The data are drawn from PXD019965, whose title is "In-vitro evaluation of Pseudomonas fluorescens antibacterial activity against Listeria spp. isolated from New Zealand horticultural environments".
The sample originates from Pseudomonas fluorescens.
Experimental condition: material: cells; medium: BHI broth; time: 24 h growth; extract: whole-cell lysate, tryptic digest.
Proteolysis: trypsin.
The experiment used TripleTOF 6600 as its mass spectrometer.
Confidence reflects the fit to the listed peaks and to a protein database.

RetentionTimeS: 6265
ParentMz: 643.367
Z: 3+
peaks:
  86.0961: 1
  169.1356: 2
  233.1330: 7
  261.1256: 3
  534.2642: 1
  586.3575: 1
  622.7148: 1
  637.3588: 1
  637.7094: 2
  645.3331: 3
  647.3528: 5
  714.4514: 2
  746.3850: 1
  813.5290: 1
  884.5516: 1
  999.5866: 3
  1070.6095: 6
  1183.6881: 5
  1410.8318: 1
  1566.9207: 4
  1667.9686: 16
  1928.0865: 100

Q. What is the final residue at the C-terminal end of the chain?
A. The residue is lysine (K).

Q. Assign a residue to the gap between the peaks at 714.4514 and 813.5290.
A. Here the gap is 99.0776, a match for valine (V) with its residue mass of 99.0684.

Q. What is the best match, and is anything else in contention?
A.
* M(+15.99)LTGVNILADAVKATLGPK (99%)

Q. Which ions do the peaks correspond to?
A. imm L/I = 86.10, a2 = 233.13, b2 = 261.13, y6 = 586.36, precursor-H2O 3+ = 637.36, y7 = 714.45, y8 = 813.53, y9 = 884.55, y10 = 999.59, y11 = 1070.61, y12 = 1183.69, y14 = 1410.83, y16 = 1566.92, y17 = 1667.97, precursor = 1928.09

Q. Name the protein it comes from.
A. Chaperonin GroEL (groEL, A0A1T2Z2N2), residues 16 to 34 (shared; other genes: 1).

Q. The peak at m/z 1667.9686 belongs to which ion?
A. That peak, m/z 1667.9686, is y17: the last 17 residues (TGVNILADAVKATLGPK), charge 1+.